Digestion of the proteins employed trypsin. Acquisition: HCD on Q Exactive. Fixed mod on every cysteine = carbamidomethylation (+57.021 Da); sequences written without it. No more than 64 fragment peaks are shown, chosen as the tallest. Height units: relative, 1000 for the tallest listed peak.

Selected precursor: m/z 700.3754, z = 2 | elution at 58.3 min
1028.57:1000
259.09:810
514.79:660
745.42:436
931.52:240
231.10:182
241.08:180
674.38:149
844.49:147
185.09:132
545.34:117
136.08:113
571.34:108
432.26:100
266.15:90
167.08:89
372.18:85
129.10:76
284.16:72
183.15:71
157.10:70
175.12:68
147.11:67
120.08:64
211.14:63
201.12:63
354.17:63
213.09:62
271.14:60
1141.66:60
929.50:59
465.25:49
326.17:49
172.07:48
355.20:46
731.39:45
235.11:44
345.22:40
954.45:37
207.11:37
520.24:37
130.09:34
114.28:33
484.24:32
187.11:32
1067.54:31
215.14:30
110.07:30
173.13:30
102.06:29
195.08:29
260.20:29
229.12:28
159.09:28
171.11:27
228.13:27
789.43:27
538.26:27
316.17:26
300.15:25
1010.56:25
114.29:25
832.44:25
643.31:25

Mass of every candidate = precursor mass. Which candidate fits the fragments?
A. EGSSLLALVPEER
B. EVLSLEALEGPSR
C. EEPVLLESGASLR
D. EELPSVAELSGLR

D

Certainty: almost certain
Fragment ions: 102.06 a1 | 157.10 internal PS-28 | 167.08 internal PS-18 | 171.11 internal VA | 173.13 internal LS-28 | 175.12 y1 | 183.15 internal LP-28 | 185.09 internal PS | 187.11 internal SV | 201.12 internal LS | 211.14 internal LP | 231.10 a2 | 241.08 b2-18 | 259.09 b2 | 266.15 internal PSV-18 | 284.16 internal PSV | 300.15 internal VAE | 345.22 y3 | 354.17 b3-18 | 355.20 internal PSVA | 372.18 b3 | 432.26 y4 | 484.24 internal PSVAE | 514.79 y10^2 | 538.26 b5-18 | 545.34 y5 | 571.34 y11^2 | 674.38 y6 | 745.42 y7 | 844.49 y8 | 931.52 y9 | 1010.56 y10-18 | 1028.57 y10 | 1141.66 y11